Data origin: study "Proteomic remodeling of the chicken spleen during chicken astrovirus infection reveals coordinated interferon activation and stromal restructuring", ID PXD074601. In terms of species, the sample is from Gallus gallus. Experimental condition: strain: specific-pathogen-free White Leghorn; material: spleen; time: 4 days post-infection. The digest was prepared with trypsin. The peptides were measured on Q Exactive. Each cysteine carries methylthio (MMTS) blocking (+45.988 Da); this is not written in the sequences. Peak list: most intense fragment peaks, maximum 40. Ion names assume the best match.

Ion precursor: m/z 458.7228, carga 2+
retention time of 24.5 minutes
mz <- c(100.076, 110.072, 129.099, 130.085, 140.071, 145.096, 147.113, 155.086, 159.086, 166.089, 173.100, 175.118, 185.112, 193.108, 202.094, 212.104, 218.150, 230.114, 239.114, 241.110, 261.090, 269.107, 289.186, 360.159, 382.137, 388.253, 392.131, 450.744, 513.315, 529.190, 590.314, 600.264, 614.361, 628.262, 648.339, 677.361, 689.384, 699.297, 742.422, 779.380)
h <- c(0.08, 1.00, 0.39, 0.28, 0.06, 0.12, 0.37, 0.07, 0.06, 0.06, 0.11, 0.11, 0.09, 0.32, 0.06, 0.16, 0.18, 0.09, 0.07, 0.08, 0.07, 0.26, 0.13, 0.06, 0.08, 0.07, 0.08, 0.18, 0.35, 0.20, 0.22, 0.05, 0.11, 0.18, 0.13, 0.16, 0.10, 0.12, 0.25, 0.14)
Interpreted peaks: Imm-H at 110.072; y1-NH3 at 130.085; y1 at 147.113; y2 at 218.150; a2 at 241.110; ME internal at 261.090; b2 at 269.107; y3 at 289.186; MEV internal at 360.159; b3-H2O at 382.137; y4 at 388.253; MME internal at 392.131; b4 at 529.190; a5 at 600.264; b5 at 628.262; y6 at 648.339; b6 at 699.297; y7 at 779.380
Proposed peptide: HMMEVAAK (high, 99%)
Modified residues: none; Elemental formula: C38H65N11O11S2; Mass error: +0.4 ppm